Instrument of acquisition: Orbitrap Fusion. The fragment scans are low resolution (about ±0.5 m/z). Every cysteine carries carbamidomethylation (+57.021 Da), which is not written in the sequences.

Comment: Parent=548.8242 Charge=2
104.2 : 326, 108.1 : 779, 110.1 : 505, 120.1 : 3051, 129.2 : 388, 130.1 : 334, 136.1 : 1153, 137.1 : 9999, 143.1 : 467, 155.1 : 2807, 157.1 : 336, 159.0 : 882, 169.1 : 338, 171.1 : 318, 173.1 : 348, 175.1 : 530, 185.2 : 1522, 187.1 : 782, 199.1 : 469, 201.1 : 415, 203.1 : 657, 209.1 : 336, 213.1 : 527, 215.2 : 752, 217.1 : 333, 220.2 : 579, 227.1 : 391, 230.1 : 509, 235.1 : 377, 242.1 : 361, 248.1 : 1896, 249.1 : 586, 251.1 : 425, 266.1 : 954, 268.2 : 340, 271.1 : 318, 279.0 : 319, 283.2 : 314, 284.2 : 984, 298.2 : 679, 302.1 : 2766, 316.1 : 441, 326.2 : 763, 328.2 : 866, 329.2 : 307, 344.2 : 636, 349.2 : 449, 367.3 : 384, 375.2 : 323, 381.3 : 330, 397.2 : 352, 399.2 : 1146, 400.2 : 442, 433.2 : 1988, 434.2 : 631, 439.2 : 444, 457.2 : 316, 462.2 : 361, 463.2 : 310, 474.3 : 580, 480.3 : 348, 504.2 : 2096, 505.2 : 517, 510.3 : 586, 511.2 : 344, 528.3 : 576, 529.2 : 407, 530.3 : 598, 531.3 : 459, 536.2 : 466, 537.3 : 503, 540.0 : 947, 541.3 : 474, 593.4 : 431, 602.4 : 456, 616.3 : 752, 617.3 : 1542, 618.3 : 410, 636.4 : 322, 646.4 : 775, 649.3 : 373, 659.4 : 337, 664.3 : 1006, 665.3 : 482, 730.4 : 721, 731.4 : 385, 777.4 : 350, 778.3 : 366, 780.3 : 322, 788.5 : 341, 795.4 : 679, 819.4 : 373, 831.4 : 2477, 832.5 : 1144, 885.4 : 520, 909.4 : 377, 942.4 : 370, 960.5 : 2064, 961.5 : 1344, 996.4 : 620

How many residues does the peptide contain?
It contains 9 residues.

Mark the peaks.
120.1 -> immonium F; 137.1 -> y_1-H2O; 155.1 -> y_1; 248.1 -> b_2-H2O; 266.1 -> b_2; 284.2 -> y_2-H2O; 302.1 -> y_2; 349.2 -> b_3-H2O; 367.3 -> b_3; 433.2 -> y_3; 434.2 -> y_3 isotope; 480.3 -> b_4; 504.2 -> y_4; 505.2 -> y_4 isotope; 540.0 -> precursor-H2O++; 593.4 -> b_5; 617.3 -> y_5; 618.3 -> y_5 isotope; 646.4 -> b_6-H2O; 664.3 -> b_6; 665.3 -> b_6 isotope; 730.4 -> y_6; 731.4 -> y_6 isotope; 777.4 -> b_7-H2O; 778.3 -> b_7-NH3; 795.4 -> b_7; 831.4 -> y_7; 832.5 -> y_7 isotope; 960.5 -> y_8; 961.5 -> y_8 isotope

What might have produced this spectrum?
K(+8.01)ETLLAMFK(+8.01) - very strong

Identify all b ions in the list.
b2, b3, b4, b5, b6 and b7.

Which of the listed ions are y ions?
y1, y2, y3, y4, y5, y6, y7 and y8.